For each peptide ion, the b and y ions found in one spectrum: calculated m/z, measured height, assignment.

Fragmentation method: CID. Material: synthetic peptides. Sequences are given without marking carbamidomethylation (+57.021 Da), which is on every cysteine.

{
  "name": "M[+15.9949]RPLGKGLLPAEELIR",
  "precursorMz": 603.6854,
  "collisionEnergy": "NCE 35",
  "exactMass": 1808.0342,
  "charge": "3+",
  "mz": [175.119, 201.102, 201.147, 286.155, 288.203, 304.144, 330.190, 350.202, 365.708, 378.713, 401.197, 401.287, 414.235, 435.255, 470.777, 491.797, 514.281, 527.319, 530.330, 540.323, 571.302, 575.842, 619.877, 640.363, 659.372, 699.397, 704.884, 704.930, 730.409, 753.456, 756.419, 761.427, 817.969, 827.462, 831.507, 869.503, 940.546, 982.587, 1053.630, 1079.639, 1110.652, 1150.677, 1295.768],
  "intensity": [12, 6, 6, 4, 18, 73, 2, 13, 4, 15, 29, 29, 261, 87, 66, 500, 82, 6, 31, 36, 62, 30, 5, 18, 49, 91, 31, 31, 63, 32, 16, 30, 31, 999, 5, 37, 72, 101, 11, 1, 28, 1, 1],
  "label": ["y(1)", "b(3)^2+", "y(3)^2+", "b(5)^2+", "y(2)", "b(2)", "y(5)^2+", "b(6)^2+", "y(6)^2+", "b(7)^2+", "b(3)", "y(3)", "y(7)^2+", "b(8)^2+", "y(8)^2+", "b(9)^2+", "b(4)", "y(9)^2+", "y(4)", "b(10)^2+", "b(5)", "b(11)^2+", "y(11)^2+", "b(12)^2+", "y(5)", "b(6)", "b(13)^2+", "y(13)^2+", "y(6)", "y(14)^2+", "b(7)", "b(14)^2+", "b(15)^2+", "y(7)", "y(15)^2+", "b(8)", "y(8)", "b(9)", "y(9)", "b(10)", "y(10)", "b(11)", "y(12)"]
}

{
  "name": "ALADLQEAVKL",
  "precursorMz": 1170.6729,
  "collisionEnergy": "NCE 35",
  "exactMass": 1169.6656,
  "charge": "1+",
  "mz": [359.265, 371.193, 430.302, 484.277, 559.345, 612.335, 687.404, 741.378, 800.488, 812.415, 911.483, 915.515, 986.552, 1039.578, 1099.636],
  "intensity": [2, 86, 47, 131, 123, 203, 59, 430, 624, 697, 999, 94, 83, 508, 19],
  "label": ["y(3)", "b(4)", "y(4)", "b(5)", "y(5)", "b(6)", "y(6)", "b(7)", "y(7)", "b(8)", "b(9)", "y(8)", "y(9)", "b(10)", "y(10)"]
}

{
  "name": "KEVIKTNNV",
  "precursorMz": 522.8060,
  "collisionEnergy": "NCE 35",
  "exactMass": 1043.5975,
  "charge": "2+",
  "mz": [232.129, 258.145, 288.161, 299.700, 346.172, 350.224, 357.213, 394.237, 407.245, 447.220, 464.267, 470.297, 575.315, 598.392, 688.399, 699.440, 787.467, 813.483, 916.510, 927.526],
  "intensity": [47, 161, 1, 1, 23, 5, 187, 27, 72, 221, 183, 460, 381, 182, 405, 35, 800, 70, 999, 18],
  "label": ["y(2)", "b(2)", "y(5)^2+", "b(5)^2+", "y(3)", "b(6)^2+", "b(3)", "y(7)^2+", "b(7)^2+", "y(4)", "b(8)^2+", "b(4)", "y(5)", "b(5)", "y(6)", "b(6)", "y(7)", "b(7)", "y(8)", "b(8)"]
}

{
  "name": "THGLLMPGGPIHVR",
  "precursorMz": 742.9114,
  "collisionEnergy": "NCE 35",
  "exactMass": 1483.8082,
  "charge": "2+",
  "mz": [239.114, 274.187, 296.135, 368.217, 404.213, 409.219, 411.246, 416.743, 481.250, 482.263, 522.303, 524.330, 538.805, 595.347, 606.321, 621.383, 623.858, 653.344, 655.856, 678.405, 692.388, 735.426, 750.397, 807.418, 832.479, 864.440, 961.492, 963.519, 1074.576, 1076.603, 1189.687, 1211.635, 1246.709, 1310.704],
  "intensity": [42, 9, 45, 1, 1, 70, 22, 10, 1, 11, 150, 6, 4, 6, 5, 22, 67, 483, 5, 33, 47, 29, 9, 14, 999, 15, 2, 350, 27, 197, 37, 20, 203, 27],
  "label": ["b(2)", "y(2)", "b(3)", "y(7)^2+", "b(8)^2+", "b(4)", "y(3)", "y(8)^2+", "b(10)^2+", "y(9)^2+", "b(5)", "y(4)", "y(10)^2+", "y(11)^2+", "b(12)^2+", "y(5)", "y(12)^2+", "b(6)", "b(13)^2+", "y(6)", "y(13)^2+", "y(7)", "b(7)", "b(8)", "y(8)", "b(9)", "b(10)", "y(9)", "b(11)", "y(10)", "y(11)", "b(12)", "y(12)", "b(13)"]
}

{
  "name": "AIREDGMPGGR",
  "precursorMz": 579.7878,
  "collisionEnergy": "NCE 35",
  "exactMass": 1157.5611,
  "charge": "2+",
  "mz": [175.119, 185.128, 232.140, 259.131, 289.162, 293.153, 341.230, 386.215, 387.184, 409.677, 435.711, 464.221, 470.272, 487.727, 492.732, 517.255, 544.269, 574.277, 585.299, 642.321, 689.304, 773.361, 818.346, 870.414, 927.435, 974.447, 984.457, 1087.531],
  "intensity": [56, 42, 9, 2, 14, 31, 107, 275, 43, 5, 21, 21, 123, 622, 27, 65, 42, 999, 425, 60, 161, 452, 210, 16, 37, 46, 184, 1],
  "label": ["y(1)", "b(2)", "y(2)", "y(5)^2+", "y(3)", "b(5)^2+", "b(3)", "y(4)", "b(7)^2+", "y(8)^2+", "b(8)^2+", "b(9)^2+", "b(4)", "y(9)^2+", "b(10)^2+", "y(5)", "y(10)^2+", "y(6)", "b(5)", "b(6)", "y(7)", "b(7)", "y(8)", "b(8)", "b(9)", "y(9)", "b(10)", "y(10)"]
}

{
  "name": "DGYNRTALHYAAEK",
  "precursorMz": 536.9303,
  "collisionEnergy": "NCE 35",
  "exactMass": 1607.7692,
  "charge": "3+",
  "mz": [173.056, 174.100, 209.618, 276.155, 291.150, 303.635, 347.193, 354.159, 389.678, 418.230, 451.740, 502.264, 580.315, 581.293, 606.263, 631.799, 637.336, 667.318, 707.311, 718.352, 731.839, 747.378, 778.348, 831.436, 891.432, 902.473, 1003.521, 1028.491, 1159.622, 1191.554, 1262.591, 1273.665, 1333.628],
  "intensity": [19, 2, 5, 43, 16, 8, 88, 39, 69, 300, 27, 85, 35, 999, 75, 301, 271, 344, 39, 786, 728, 75, 289, 112, 659, 22, 8, 72, 1, 5, 1, 1, 1],
  "label": ["b(2)", "y(3)^2+", "y(4)^2+", "y(2)", "y(5)^2+", "b(5)^2+", "y(3)", "b(6)^2+", "b(7)^2+", "y(4)", "y(8)^2+", "y(9)^2+", "y(10)^2+", "y(5)", "b(5)", "b(11)^2+", "y(11)^2+", "b(12)^2+", "b(6)", "y(6)", "b(13)^2+", "y(13)^2+", "b(7)", "y(7)", "b(8)", "y(8)", "y(9)", "b(9)", "y(10)", "b(10)", "b(11)", "y(11)", "b(12)"]
}

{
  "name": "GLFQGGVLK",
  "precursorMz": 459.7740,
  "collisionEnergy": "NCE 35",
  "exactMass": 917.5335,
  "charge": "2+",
  "mz": [147.113, 171.113, 237.158, 260.197, 301.187, 318.181, 359.265, 374.721, 416.287, 431.263, 446.240, 473.308, 503.261, 560.283, 601.367, 659.351, 748.435, 772.435, 861.519],
  "intensity": [34, 96, 1, 62, 2, 107, 18, 999, 35, 32, 69, 280, 17, 9, 270, 47, 440, 90, 1],
  "label": ["y(1)", "b(2)", "y(5)^2+", "y(2)", "y(6)^2+", "b(3)", "y(3)", "y(7)^2+", "y(4)", "y(8)^2+", "b(4)", "y(5)", "b(5)", "b(6)", "y(6)", "b(7)", "y(7)", "b(8)", "y(8)"]
}

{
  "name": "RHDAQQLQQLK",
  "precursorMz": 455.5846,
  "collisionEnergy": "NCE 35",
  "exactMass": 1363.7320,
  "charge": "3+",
  "mz": [130.602, 147.113, 194.631, 205.101, 240.619, 258.661, 260.197, 294.167, 304.649, 315.203, 368.678, 379.232, 388.255, 409.194, 425.220, 443.261, 478.780, 480.231, 489.249, 516.314, 536.293, 553.279, 604.823, 608.290, 609.821, 629.398, 736.349, 757.457, 849.433, 885.515, 956.552, 977.491, 1071.579, 1105.550],
  "intensity": [9, 58, 1, 88, 124, 15, 65, 66, 470, 73, 999, 72, 105, 182, 306, 73, 55, 341, 93, 511, 25, 129, 1, 231, 239, 558, 106, 330, 21, 24, 7, 5, 2, 1],
  "label": ["y(2)^2+", "y(1)", "y(3)^2+", "b(3)^2+", "b(4)^2+", "y(4)^2+", "y(2)", "b(2)", "b(5)^2+", "y(5)^2+", "b(6)^2+", "y(6)^2+", "y(3)", "b(3)", "b(7)^2+", "y(7)^2+", "y(8)^2+", "b(4)", "b(8)^2+", "y(4)", "y(9)^2+", "b(9)^2+", "y(10)^2+", "b(5)", "b(10)^2+", "y(5)", "b(6)", "y(6)", "b(7)", "y(7)", "y(8)", "b(8)", "y(9)", "b(9)"]
}

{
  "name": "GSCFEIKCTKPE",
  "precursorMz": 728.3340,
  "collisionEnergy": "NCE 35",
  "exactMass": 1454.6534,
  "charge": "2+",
  "mz": [245.113, 305.091, 373.208, 438.236, 452.160, 474.256, 542.234, 576.292, 581.202, 606.281, 634.286, 654.807, 656.307, 694.286, 699.823, 762.381, 822.381, 875.466, 982.412, 1004.508, 1083.460, 1151.577, 1211.555, 1311.607],
  "intensity": [624, 26, 80, 16, 24, 29, 41, 33, 140, 70, 263, 159, 92, 155, 42, 250, 25, 200, 102, 125, 237, 63, 999, 5],
  "label": ["y(2)", "b(3)", "y(3)", "y(7)^2+", "b(4)", "y(4)", "b(9)^2+", "y(9)^2+", "b(5)", "b(10)^2+", "y(5)", "b(11)^2+", "y(10)^2+", "b(6)", "y(11)^2+", "y(6)", "b(7)", "y(7)", "b(8)", "y(8)", "b(9)", "y(9)", "b(10)", "y(10)"]
}

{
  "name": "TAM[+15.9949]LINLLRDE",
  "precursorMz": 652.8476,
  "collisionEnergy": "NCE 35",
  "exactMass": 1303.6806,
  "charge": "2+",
  "mz": [263.087, 320.127, 323.182, 380.203, 419.188, 433.212, 493.287, 521.807, 532.273, 546.296, 566.805, 579.321, 602.324, 645.357, 660.339, 759.400, 773.423, 872.484, 886.507, 985.568, 1042.608, 1132.603, 1157.635, 1203.640],
  "intensity": [238, 125, 1, 1, 978, 253, 65, 611, 560, 349, 618, 615, 27, 143, 32, 999, 298, 371, 502, 273, 792, 91, 51, 3],
  "label": ["y(2)", "b(3)", "y(5)^2+", "y(6)^2+", "y(3)", "b(4)", "y(8)^2+", "b(9)^2+", "y(4)", "b(5)", "y(9)^2+", "b(10)^2+", "y(10)^2+", "y(5)", "b(6)", "y(6)", "b(7)", "y(7)", "b(8)", "y(8)", "b(9)", "y(9)", "b(10)", "y(10)"]
}

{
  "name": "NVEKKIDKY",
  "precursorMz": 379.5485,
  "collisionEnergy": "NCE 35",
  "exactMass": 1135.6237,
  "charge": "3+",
  "mz": [182.081, 213.105, 214.119, 236.132, 269.647, 300.179, 310.176, 333.695, 343.161, 356.721, 397.742, 414.235, 425.203, 462.263, 471.256, 478.282, 511.798, 538.287, 599.351, 666.382, 712.435, 794.477, 827.462],
  "intensity": [72, 4, 216, 1, 92, 14, 77, 76, 183, 32, 647, 25, 152, 999, 6, 248, 457, 182, 28, 47, 2, 4, 10],
  "label": ["y(1)", "y(3)^2+", "b(2)", "b(4)^2+", "y(4)^2+", "b(5)^2+", "y(2)", "y(5)^2+", "b(3)", "b(6)^2+", "y(6)^2+", "b(7)^2+", "y(3)", "y(7)^2+", "b(4)", "b(8)^2+", "y(8)^2+", "y(4)", "b(5)", "y(5)", "b(6)", "y(6)", "b(7)"]
}